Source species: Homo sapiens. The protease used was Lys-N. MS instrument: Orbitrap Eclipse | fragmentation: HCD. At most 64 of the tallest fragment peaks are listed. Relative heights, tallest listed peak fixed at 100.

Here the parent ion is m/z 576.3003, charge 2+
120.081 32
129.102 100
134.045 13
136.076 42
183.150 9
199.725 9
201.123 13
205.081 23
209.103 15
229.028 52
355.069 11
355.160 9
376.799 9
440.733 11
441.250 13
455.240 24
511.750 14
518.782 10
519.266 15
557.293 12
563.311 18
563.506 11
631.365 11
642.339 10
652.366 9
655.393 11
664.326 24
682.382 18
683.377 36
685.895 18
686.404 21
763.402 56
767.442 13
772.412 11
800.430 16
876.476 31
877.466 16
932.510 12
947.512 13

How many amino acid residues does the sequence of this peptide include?
11 amino acid residues.

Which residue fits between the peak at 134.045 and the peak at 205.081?
Here the gap is 71.036, a match for alanine (A) with its residue mass of 71.037.

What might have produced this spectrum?
KSGDLYVLAAD, 0.99

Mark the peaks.
y1 (134.045), y2 (205.081), b6 (664.326), b7 (763.402), b8 (876.476), b9 (947.512), imm Y (136.076)